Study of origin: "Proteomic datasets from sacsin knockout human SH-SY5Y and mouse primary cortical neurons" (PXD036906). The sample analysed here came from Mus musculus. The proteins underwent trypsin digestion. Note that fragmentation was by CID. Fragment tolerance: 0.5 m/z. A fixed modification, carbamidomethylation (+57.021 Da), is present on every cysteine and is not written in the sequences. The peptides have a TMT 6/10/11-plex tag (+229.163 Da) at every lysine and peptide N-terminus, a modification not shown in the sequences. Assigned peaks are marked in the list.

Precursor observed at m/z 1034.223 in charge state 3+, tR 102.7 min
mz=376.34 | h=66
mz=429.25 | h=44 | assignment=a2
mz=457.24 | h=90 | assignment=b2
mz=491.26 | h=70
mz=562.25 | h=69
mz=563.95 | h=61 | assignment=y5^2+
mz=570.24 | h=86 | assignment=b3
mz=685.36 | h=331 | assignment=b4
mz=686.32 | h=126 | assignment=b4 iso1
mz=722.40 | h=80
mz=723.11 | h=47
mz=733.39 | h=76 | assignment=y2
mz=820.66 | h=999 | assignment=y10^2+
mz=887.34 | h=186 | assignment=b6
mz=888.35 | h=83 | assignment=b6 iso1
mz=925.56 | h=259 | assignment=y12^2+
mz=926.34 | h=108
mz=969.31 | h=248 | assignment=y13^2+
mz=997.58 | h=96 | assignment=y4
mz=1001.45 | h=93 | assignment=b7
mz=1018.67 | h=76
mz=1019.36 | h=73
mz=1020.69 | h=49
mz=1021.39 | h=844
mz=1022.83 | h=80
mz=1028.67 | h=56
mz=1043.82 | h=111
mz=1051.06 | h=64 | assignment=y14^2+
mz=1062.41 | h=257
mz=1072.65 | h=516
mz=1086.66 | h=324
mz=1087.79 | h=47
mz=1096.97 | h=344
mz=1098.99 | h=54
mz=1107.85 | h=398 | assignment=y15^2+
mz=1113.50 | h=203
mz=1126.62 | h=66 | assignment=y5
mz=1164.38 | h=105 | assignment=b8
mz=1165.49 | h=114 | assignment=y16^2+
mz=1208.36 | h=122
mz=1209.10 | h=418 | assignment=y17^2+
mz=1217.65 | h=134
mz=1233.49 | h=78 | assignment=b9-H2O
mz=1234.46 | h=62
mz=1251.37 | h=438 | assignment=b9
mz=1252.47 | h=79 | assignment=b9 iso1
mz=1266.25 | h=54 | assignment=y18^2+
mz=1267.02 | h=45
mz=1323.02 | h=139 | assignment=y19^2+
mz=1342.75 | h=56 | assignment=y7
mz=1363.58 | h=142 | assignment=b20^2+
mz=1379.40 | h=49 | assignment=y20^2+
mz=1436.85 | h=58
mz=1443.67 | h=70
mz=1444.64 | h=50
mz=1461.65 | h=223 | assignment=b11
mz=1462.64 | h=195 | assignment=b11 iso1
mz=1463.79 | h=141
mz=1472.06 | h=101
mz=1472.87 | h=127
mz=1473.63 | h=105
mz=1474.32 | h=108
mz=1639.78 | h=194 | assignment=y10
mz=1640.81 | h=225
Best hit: NILDSDNYSPIPVTSEETYKK
Match confidence: 99%
Elemental formula: C130[13C]12H225N28[15N]3O45; Share of listed intensity explained: 54%; Bonds covered: 15 of 20; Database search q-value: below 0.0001; Protein: Exocyst complex component 6B (Exoc6b, A6H5Z3); Location: 446-466